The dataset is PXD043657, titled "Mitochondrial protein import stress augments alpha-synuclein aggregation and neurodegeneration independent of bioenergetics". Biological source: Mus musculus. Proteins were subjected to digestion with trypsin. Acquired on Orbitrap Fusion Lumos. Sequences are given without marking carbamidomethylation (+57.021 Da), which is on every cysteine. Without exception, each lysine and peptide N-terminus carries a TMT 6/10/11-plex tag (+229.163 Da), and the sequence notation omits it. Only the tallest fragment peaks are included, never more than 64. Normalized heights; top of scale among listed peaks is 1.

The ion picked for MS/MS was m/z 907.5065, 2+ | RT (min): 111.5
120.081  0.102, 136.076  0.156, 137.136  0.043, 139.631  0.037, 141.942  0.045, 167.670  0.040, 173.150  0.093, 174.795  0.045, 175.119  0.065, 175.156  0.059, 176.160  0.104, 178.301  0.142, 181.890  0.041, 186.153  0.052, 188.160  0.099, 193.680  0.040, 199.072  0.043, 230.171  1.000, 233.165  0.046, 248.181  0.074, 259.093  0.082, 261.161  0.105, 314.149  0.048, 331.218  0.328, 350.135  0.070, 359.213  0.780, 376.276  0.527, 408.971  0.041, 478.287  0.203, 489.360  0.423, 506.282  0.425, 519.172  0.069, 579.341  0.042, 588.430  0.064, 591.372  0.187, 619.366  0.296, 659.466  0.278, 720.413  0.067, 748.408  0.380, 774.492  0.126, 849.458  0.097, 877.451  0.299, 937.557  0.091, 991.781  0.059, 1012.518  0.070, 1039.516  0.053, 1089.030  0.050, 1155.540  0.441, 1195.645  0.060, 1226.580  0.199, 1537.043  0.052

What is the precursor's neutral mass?
1812.998 Da, calculated as (m/z − 1.00728) × 2.

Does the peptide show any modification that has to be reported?
The answer is no.

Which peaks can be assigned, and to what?
376.276 = y1 +K | 489.360 = y2 +L | 588.430 = y3 +V | 659.466 = y4 +A | 774.492 = y5 +D | 937.557 = y6 +Y | 1195.645 = y8 +EE | 359.213 = b1 +E | 506.282 = b2 +F | 619.366 = b3 +L | 748.408 = b4 +E | 877.451 = b5 +E | 1155.540 = b7 +YD | 1226.580 = b8 +A | 331.218 = a1 | 478.287 = a2 | 591.372 = a3 | 720.413 = a4 | 849.458 = a5 | 233.165 = internal FL-CO | 259.093 = internal EE | 261.161 = internal FL | 350.135 = internal YDA | 120.081 = imm F | 136.076 = imm Y | 230.171 = cleaved tag

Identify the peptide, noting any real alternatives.
EFLEEYDAVLK
ID confidence: 99%

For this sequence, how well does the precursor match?
Calculated m/z 907.5030 implies an error of +3.8 ppm.

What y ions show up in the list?
y1, y2, y3, y4, y5, y6 and y8.